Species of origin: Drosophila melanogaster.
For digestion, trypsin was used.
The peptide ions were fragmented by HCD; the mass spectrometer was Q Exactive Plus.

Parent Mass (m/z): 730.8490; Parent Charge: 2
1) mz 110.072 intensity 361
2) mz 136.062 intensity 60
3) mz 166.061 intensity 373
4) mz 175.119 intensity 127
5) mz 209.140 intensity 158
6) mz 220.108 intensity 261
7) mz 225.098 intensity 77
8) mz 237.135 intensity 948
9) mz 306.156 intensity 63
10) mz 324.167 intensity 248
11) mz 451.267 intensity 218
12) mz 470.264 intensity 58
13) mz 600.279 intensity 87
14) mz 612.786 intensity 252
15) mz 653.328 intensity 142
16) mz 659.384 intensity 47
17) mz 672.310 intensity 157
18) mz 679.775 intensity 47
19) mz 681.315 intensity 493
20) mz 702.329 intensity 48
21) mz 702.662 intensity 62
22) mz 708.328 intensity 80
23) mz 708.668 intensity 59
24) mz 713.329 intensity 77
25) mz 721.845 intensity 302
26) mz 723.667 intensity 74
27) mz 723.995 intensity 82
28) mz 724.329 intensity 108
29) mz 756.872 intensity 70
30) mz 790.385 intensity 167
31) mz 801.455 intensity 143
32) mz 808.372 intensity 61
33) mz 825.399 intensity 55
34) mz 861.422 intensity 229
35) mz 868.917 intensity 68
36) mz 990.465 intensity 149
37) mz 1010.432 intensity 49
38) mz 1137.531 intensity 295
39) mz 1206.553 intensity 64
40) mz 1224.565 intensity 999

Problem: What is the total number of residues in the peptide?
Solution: 12 amino acid residues.

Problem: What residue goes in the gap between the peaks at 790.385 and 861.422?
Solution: The distance between the peaks is 71.037, which fits the residue mass of alanine (A), 71.037.

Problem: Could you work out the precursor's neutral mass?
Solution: Applying (m/z − 1.00728) × 2 yields 1459.683 Da.

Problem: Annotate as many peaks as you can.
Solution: 1224.565 -> y10; 237.135 -> b2; 681.315 -> y11++; 110.072 -> imm H; 721.845 -> precursor-H2O++; 1137.531 -> y9; 612.786 -> y10++; 324.167 -> b3; 861.422 -> y7; 451.267 -> y3; 790.385 -> y6; 209.140 -> a2; 672.310 -> y11-H2O++; 990.465 -> y8; 653.328 -> y5; 175.119 -> y1; 600.279 -> b5; 225.098 -> internal-HS; 1206.553 -> y10-H2O; 306.156 -> b3-H2O; 808.372 -> b7; 1010.432 -> b9

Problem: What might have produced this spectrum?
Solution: VHSFEAHSDYLR
Chance of being right: 99%

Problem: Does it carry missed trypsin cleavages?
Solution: Zero.

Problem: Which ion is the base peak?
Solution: Peak at m/z 1224.565, assigned y10: the last 10 residues (SFEAHSDYLR), charge 1+.